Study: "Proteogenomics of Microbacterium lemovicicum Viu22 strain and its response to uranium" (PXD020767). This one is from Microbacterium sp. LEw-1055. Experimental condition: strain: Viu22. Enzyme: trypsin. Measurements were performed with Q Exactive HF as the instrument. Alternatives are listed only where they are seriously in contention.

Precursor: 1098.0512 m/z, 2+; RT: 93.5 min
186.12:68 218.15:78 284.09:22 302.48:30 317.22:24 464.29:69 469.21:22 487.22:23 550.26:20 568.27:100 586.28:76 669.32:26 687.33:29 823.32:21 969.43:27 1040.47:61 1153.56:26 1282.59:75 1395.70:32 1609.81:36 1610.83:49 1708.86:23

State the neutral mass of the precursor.
By the relation M = (m/z − 1.00728) × 2, M is 2194.088 Da.

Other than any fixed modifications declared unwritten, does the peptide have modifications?
Yes, this peptide carries carbamidomethylation on C13.

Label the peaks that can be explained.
{"y2": 218.15, "y3": 317.22, "y4": 464.29, "y8": 969.43, "y9": 1040.47, "y10": 1153.56, "y11": 1282.59, "y12": 1395.70, "y14": 1609.81, "y15": 1708.86, "b5": 487.22, "b6": 586.28, "b7": 687.33, "b3-H2O": 284.09, "b5-H2O": 469.21, "b6-H2O": 568.27, "b7-H2O": 669.32, "internal GK": 186.12}

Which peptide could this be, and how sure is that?
EGDGKVTLIELAC[Carbamidomethyl]ETDFVAK
Match probability: 0.99